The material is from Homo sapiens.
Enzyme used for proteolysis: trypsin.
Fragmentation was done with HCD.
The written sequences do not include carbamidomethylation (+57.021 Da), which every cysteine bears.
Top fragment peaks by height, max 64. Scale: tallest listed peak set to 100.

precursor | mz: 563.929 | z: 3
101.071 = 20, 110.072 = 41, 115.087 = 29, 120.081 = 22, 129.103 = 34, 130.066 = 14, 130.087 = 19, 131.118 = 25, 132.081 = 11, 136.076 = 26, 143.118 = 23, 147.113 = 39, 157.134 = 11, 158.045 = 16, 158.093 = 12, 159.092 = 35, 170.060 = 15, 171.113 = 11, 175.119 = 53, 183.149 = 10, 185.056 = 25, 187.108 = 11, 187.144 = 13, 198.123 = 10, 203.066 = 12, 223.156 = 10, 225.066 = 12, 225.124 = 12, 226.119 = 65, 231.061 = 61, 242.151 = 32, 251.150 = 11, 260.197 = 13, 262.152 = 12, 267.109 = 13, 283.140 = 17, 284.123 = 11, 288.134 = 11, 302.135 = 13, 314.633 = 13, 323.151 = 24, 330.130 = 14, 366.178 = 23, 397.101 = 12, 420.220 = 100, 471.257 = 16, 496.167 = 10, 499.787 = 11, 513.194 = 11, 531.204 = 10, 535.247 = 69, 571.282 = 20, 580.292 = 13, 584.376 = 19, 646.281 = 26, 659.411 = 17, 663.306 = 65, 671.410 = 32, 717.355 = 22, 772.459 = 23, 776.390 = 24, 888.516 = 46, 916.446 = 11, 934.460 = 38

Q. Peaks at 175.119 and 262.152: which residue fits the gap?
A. Observed 87.033, residue mass 87.032, matched to serine (S).

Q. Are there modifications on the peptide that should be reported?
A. Yes, the peptide bears deamidation on N1.

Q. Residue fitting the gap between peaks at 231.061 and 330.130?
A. The gap comes to 99.069. The residue that fits is valine (V), residue mass 99.068.

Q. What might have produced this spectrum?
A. N[Deamidated]DVSNPQGTLQDGTSR
Estimated probability: 99%

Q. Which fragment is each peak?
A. 175.119 [y1], 262.152 [y2], 420.220 [y4], 535.247 [y5], 663.306 [y6], 776.390 [y7], 934.460 [y9], 580.292 [y11^2], 231.061 [b2], 330.130 [b3], 531.204 [b5], 158.093 [y1-17], 646.281 [y6-17], 323.151 [y6-18^2], 916.446 [y9-18], 571.282 [y11-18^2], 513.194 [b5-18], 203.066 [a2], 302.135 [a3], 283.140 [internal PQG], 101.071 [Imm-Q]